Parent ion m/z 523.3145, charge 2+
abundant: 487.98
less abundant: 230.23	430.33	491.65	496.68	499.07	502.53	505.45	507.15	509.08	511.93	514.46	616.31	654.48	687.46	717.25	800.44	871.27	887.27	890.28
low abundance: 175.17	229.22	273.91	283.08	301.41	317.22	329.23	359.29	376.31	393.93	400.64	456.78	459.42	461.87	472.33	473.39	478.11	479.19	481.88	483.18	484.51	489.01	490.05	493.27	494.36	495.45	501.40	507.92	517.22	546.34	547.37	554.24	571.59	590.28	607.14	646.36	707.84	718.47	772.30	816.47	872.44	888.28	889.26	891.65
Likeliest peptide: [TMT6plex]-VASEALAR - 0.98
Elemental formula: C42[13C]4H81N12[15N]O14 | Precursor mass error: +1.3 ppm | Explained intensity: 18% | Cleavages seen: 5 of 7 | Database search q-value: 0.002 | Measured neutral mass: 1044.614 Da
Assignments: y1 at 175.17, b1 at 329.23, y4 at 430.33, a3 at 459.42, parent-H2O²⁺ at 514.46, b4 at 616.31, b5 at 687.46, y7 at 717.25, b6 at 800.44

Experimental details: Source species: Homo sapiens. Experimental condition: run type: fraction series; material: hiPSC-derived pancreatic endocrine cells and adult pancreatic islets (mixed in TMT pool); extract: basic pH reversed-phase peptide fraction. The digesting enzyme was trypsin. Fragment spectra were generated by CID and measured on Orbitrap Fusion. Expect fragment mass errors of up to 0.5 m/z.